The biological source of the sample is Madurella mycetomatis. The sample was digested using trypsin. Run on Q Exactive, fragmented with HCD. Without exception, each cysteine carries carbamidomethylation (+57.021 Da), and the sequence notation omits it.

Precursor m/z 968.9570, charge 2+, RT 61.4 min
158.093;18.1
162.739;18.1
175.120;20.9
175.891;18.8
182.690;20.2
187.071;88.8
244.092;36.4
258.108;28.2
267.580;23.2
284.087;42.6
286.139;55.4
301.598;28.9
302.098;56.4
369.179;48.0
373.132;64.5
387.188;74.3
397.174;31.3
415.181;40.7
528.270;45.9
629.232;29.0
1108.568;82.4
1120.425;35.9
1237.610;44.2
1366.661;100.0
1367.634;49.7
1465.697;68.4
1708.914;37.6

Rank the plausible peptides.
1. DAGEVVEEGTYQELIER: confident

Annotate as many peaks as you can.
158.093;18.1 [y1-NH3]
162.739;18.1 [?]
175.120;20.9 [y1]
175.891;18.8 [?]
182.690;20.2 [?]
187.071;88.8 [b2]
244.092;36.4 [b3]
258.108;28.2 [internal QE]
267.580;23.2 [?]
284.087;42.6 [?]
286.139;55.4 [internal GEV]
301.598;28.9 [?]
302.098;56.4 [?]
369.179;48.0 [?]
373.132;64.5 [b4]
387.188;74.3 [?]
397.174;31.3 [?]
415.181;40.7 [internal VEEG]
528.270;45.9 [?]
629.232;29.0 [?]
1108.568;82.4 [y9]
1120.425;35.9 [?]
1237.610;44.2 [y10]
1366.661;100.0 [y11]
1367.634;49.7 [?]
1465.697;68.4 [y12]
1708.914;37.6 [?]

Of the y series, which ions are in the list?
y1, y9, y10, y11 and y12.

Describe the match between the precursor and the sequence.
The expected m/z is 968.9604, making the error -3.5 ppm.